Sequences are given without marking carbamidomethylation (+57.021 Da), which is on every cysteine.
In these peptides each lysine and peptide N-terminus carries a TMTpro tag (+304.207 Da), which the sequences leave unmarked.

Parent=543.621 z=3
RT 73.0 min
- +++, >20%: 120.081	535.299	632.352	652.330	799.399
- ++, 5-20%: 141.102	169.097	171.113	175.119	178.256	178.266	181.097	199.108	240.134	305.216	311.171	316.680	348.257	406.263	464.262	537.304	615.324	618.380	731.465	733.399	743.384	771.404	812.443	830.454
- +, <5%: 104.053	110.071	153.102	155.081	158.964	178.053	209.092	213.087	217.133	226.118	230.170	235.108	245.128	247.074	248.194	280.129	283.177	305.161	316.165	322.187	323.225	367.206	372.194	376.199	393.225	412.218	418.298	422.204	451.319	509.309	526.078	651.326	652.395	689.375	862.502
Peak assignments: [(175.12, "y1"), (322.19, "y2"), (393.23, "y3"), (464.26, "y4"), (535.30, "y5"), (632.35, "y6"), (316.68, "y6++"), (733.40, "y7"), (367.21, "y7++"), (830.45, "y8"), (406.26, "b1"), (537.30, "b2"), (652.33, "b3"), (799.40, "b4"), (305.16, "y2-NH3"), (376.20, "y3-NH3"), (615.32, "y6-NH3"), (812.44, "y8-H2O"), (509.31, "a2"), (771.40, "a4"), (141.10, "internal PA-CO"), (169.10, "internal PA"), (171.11, "internal PT-CO"), (181.10, "internal PT-H2O"), (199.11, "internal PT"), (217.13, "internal FP-CO"), (240.13, "internal PAA"), (245.13, "internal FP"), (247.07, "internal MD"), (311.17, "internal PAAA"), (104.05, "Imm-M"), (120.08, "Imm-F"), (305.22, "cleaved tag")]
Proposed sequence: TMDFPTPAAAFR, probability 99%
Modifications: only the fixed ones
Elemental formula: C68[13C]7H114N16[15N]2O20S
Intensity explained: 82%
Cleavages seen: 11 of 11

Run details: Source organism: Mus musculus. Recorded for this sample: material: heart. The proteins were cleaved with trypsin. The mass spectrometer used was Orbitrap Fusion Lumos, with HCD as the fragmentation method.